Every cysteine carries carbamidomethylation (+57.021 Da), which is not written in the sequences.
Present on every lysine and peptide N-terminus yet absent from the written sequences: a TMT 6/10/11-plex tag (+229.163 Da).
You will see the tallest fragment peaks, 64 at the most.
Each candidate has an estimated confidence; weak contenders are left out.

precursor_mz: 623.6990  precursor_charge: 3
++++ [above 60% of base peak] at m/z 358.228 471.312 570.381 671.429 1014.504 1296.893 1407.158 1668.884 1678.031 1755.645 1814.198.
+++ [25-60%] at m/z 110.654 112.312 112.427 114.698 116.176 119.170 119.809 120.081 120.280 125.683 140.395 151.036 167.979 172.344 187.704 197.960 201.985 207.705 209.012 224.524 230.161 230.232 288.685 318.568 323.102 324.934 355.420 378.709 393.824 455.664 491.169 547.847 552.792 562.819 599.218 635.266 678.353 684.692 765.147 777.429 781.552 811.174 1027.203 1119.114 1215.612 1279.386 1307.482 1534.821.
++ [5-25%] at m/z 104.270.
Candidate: QLVTPPVQVFGIEGR
Probability: 0.85
Elemental formula: C83[13C]4H142N21[15N]O23
Calculated mass: 1868.0723 Da
Mass error: +1.5 ppm
Explained intensity: 16%
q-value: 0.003
Protein: Oligomycin sensitivity conferral protein (MGAL_10B052237, A0A8B6F8A8)
Residues: 21-35
Organism: Mytilus galloprovincialis
Cleavage: one end was not made by the enzyme
Order taken from the database: P5-Q8, F10-R15
Ions assigned: 671.43 -> b4, 570.38 -> b3, 471.31 -> b2, 358.23 -> b1, 678.35 -> y6, 777.43 -> y7, 120.08 -> imm(F)

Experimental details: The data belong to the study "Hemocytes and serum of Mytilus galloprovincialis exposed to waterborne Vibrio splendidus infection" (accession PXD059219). Sample species: Mytilus galloprovincialis. Experimental condition: run type: fraction series; material: hemocytes; tmt mix: 5 control and 5 Vibrio splendidus infected pools; fraction: high pH fraction 7. Protease: trypsin. The mass spectrometer used for acquisition was LTQ Orbitrap Elite.